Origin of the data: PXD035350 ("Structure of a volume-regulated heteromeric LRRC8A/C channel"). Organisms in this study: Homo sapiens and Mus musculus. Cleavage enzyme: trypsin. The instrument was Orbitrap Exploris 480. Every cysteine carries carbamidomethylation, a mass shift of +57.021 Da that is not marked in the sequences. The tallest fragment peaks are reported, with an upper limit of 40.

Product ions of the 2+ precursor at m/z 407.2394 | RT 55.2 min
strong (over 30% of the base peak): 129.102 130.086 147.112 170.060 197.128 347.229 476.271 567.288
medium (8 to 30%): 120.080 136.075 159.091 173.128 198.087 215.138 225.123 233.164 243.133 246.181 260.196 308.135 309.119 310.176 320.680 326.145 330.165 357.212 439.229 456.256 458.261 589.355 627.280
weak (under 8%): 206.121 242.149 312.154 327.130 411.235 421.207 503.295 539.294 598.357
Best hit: [Gln->pyro-Glu]-QLLESLK [confident]
Mods: cyclisation to pyroglutamate on the N-terminus; Molecular formula: C37H64N8O12; Monoisotopic mass: 812.4644 Da; Cleavages seen: 5 of 6; Observed mass: 812.464 Da; Stretches of unproven order: Q1-L2
Fragment annotation: [(129.102, "y1-H2O"), (130.086, "y1-NH3"), (147.112, "y1"), (197.128, "a2"), (215.138, "int. LE-CO"), (225.123, "b2"), (243.133, "int. LE"), (260.196, "y2"), (312.154, "int. LES-H2O"), (330.165, "int. LES"), (347.229, "y3"), (458.261, "y4-H2O"), (476.271, "y4"), (589.355, "y5")]